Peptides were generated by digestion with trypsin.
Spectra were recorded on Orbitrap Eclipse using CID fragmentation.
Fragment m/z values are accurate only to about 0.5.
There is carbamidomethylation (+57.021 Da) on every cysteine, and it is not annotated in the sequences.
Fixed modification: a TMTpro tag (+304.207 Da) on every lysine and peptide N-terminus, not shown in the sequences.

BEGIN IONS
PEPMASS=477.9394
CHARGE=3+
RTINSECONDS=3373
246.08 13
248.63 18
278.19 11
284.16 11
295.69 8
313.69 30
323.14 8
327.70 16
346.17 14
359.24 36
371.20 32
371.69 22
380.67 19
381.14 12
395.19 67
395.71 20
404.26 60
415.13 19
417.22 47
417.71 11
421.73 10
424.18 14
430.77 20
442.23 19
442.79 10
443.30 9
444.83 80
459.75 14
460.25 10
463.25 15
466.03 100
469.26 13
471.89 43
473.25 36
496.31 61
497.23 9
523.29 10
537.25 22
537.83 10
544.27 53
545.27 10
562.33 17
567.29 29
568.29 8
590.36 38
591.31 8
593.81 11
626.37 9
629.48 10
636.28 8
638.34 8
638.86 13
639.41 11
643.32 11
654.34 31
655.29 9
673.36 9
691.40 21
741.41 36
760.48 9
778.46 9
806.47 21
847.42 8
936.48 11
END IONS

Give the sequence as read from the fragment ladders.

The 3+ precursor at m/z 477.9394 corresponds to a neutral mass of 1430.796 Da.

Stepping through the y ions from the C-terminus, beginning from water plus a proton (19.018):
y2 246.08: +227.06 = a gap that could be A + R, or L/I + N, or Q + V
y3 359.24: +113.16 = L/I
y4 496.31: +137.07 = H
y5 567.29: +70.98 = A
y6 654.34: +87.05 = S
y7 741.41: +87.07 = S
MH+ exceeds the last y ion by 690.39, corresponding to an open gap

b series from the N-terminal end, starting value H+ (1.007):
b1 404.26: +403.25 = V with the terminal +304.21
b2 590.36: +186.10 = W
b3 691.40: +101.04 = T
b4 778.46: +87.06 = S
b6 936.48: +158.02 = a gap that could be A + S, or G + T

Result: VWTSSAHL<gap 227.06>, incomplete where a mass is shown. Leu and Ile weigh the same, so both are written L.

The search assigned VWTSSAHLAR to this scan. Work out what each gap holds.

227.06 = AR (calculated 227.138)
Its calculated mass is 1430.795 Da, and the precursor gives 1430.796.

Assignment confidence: very strong, 99%
What each peak is: y2 = 246.08, y3 = 359.24, y4 = 496.31, y4²⁺ = 248.63, y5 = 567.29, y5²⁺ = 284.16, y6 = 654.34, y6²⁺ = 327.70, y7 = 741.41, y7²⁺ = 371.20, y8²⁺ = 421.73, b1 = 404.26, b2 = 590.36, b3 = 691.40, b4 = 778.46, b6 = 936.48, b6²⁺ = 469.26, b7²⁺ = 537.25, b8²⁺ = 593.81, b9²⁺ = 629.48, b3-H2O = 673.36, b5-H2O = 847.42, b6-H2O²⁺ = 459.75, a2 = 562.33, prec-H2O³⁺ = 471.89, y4 isotope = 497.23, y5 isotope = 568.29, b2 isotope = 591.31, y6 isotope = 655.29